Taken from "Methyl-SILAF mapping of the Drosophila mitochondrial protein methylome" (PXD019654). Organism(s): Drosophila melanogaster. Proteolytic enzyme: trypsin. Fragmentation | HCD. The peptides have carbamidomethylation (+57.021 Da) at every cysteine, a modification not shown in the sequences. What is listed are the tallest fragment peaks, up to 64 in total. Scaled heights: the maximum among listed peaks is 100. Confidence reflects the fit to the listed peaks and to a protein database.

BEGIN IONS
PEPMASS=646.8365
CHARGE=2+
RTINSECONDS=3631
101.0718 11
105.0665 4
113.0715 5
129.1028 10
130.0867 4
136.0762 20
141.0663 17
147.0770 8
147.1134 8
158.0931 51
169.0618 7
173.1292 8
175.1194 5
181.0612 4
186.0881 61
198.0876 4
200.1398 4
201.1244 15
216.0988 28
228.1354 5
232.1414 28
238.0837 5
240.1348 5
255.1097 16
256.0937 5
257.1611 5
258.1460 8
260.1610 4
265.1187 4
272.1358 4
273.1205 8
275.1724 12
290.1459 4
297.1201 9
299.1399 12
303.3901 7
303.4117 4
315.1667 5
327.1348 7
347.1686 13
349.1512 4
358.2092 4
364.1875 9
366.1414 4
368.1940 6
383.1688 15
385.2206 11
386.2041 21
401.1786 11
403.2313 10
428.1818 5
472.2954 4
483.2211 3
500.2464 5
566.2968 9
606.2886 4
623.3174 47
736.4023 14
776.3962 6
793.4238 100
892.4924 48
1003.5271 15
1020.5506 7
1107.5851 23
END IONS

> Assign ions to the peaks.
y7 793.42, b2 186.09, a2 158.09, y8 892.49, y5 623.32, int(SQ) 216.10, y10 1107.59, y3-NH3 386.20, Imm-Y 136.08, b3-H2O 255.11, y9-NH3 1003.53, b4-H2O 383.17, y6 736.40, y2 275.17, y3-H2O 385.22, Imm-Q 101.07, b4 401.18, y3 403.23, y1-H2O 129.10, y4 566.30, y2-NH3 258.15, b3 273.12, y1 147.11, b2-NH3 169.06, y9 1020.55, y7-NH3 776.40, y2-H2O 257.16, int(QV) 228.14, b5 500.25, int(SQV) 315.17, b3-NH3 256.09, int(GYQ) 349.15, int(SQ-H2O) 198.09, y1-NH3 130.09, int(QV-CO) 200.14, y5-NH3 606.29, b5-NH3 483.22

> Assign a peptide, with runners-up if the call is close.
NASQVGLGYQQK, 99%

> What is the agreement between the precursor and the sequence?
Theoretical m/z 646.8333; mass error +4.9 ppm.

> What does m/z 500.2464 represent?
The signal at m/z 500.2464 is annotated b5: the first 5 residues (NASQV), charge 1+.

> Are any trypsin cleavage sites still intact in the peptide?
The peptide contains none.